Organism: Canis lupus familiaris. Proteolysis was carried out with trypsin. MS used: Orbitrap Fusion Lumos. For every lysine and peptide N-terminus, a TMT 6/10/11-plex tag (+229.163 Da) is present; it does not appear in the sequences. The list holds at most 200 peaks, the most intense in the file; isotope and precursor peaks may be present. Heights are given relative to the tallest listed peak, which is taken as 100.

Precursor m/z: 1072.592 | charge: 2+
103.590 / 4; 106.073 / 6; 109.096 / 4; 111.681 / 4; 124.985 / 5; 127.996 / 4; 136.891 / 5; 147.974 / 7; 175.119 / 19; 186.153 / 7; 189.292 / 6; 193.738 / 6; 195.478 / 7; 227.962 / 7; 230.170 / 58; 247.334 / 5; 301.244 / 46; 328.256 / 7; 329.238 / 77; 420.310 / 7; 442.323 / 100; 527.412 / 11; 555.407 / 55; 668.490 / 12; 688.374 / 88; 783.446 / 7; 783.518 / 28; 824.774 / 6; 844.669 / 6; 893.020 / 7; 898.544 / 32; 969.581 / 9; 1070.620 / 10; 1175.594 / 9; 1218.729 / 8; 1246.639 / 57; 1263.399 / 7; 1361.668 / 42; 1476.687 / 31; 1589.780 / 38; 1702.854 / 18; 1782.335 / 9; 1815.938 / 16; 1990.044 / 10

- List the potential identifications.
  VLILDDATSALDANSQLR
Est. probability: 99%

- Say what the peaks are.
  [(175.119, "y1"), (230.170, "cleaved tag"), (301.244, "a1"), (329.238, "b1"), (442.323, "b2"), (527.412, "a3"), (555.407, "b3"), (668.490, "b4"), (688.374, "y6"), (783.518, "b5"), (898.544, "b6"), (969.581, "b7"), (1070.620, "b8"), (1175.594, "y11"), (1246.639, "y12"), (1361.668, "y13"), (1476.687, "y14"), (1589.780, "y15"), (1702.854, "y16"), (1815.938, "y17")]

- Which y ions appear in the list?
  y1, y6, y11, y12, y13, y14, y15, y16 and y17.